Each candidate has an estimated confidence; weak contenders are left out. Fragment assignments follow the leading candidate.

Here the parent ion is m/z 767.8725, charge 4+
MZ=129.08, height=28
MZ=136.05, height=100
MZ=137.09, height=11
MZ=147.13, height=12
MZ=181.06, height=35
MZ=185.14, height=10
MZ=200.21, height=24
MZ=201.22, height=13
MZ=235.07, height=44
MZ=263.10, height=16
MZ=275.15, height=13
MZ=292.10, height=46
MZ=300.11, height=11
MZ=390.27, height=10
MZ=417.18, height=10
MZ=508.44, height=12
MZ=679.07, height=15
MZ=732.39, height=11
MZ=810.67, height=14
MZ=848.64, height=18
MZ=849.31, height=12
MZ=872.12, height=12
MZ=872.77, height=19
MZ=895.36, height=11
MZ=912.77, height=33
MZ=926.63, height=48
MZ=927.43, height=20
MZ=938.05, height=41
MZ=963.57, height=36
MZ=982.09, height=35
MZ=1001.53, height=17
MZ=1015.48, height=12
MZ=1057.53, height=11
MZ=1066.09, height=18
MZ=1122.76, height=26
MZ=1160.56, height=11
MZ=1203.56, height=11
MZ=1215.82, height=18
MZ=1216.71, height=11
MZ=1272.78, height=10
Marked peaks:
147.13 y1+ +K
390.27 y3+ +RS
732.39 y6+ +NLD
895.36 y7+ +Y
1001.53 y17++
1066.09 y18++ +E
1122.76 y19++ +L
1215.82 y21++ +SV
848.64 y22+++ +L
872.12 y23+++ +A
926.63 y24+++ +Y
292.10 b2+ +YQ
129.08 y1-H2O+
275.15 b2-NH3+
136.05 immonium Y
Leading candidate: YQYALSVLEKPMDFTGNDTYNLDRSK
P(correct): 0.90
Modified residues: none
Mass error: +0.4 ppm
Matched intensity: 45%
Bonds covered: 11 of 25
Observed mass: 3067.461 Da
Order not fixed by the main ion series: Y1-Q2, S6-V7, K10-T19, N21-D23, R24-S25

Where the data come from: Digestion: trypsin. MS instrument: Orbitrap Fusion | fragmentation: HCD. Fragment tolerance: 0.5 m/z.